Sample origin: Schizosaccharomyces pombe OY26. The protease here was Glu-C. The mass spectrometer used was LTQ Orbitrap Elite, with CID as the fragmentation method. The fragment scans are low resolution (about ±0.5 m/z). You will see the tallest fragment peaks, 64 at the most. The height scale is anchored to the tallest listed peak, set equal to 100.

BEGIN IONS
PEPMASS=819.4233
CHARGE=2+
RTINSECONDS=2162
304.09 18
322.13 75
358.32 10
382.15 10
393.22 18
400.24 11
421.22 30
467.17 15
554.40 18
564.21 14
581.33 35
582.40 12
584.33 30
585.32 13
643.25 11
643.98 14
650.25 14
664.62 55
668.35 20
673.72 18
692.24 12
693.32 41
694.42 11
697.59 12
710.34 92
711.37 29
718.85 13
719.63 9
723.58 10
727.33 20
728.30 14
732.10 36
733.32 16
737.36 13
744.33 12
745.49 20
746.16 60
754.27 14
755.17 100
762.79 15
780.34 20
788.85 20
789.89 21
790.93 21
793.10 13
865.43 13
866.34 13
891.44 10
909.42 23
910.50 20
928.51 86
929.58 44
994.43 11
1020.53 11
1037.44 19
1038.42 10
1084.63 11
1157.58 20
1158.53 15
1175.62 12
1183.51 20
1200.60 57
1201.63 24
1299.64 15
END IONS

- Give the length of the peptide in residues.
  Residues: 13.

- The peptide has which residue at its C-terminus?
  Glutamate, written E.

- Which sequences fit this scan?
  IAHVYKTDRSRYE (prob. 99%)

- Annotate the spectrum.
    467.17 y3 +RYE
  710.34 y5 +RS
  727.33 y11^2+
  322.13 b3 +IAH
  421.22 b4 +V
  584.33 b5 +Y
  928.51 b8 +KTD
  1084.63 b9 +R
  664.62 b11^2+ +SR
  746.16 b12^2+ +Y
  693.32 y5-NH3
  909.42 y7-NH3
  1037.44 y8-NH3
  1299.64 y10-NH3
  304.09 b3-H2O
  393.22 a4
  585.32 b5 13C
  711.37 y5 13C
  929.58 b8 13C
  1038.42 y8-NH3 13C

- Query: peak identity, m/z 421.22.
  m/z 421.22, ion b4, the first 4 residues (IAHV), charge 1+.

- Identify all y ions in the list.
  y3, y5 and y11.

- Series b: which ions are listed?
  b3, b4, b5, b8, b9, b11 and b12.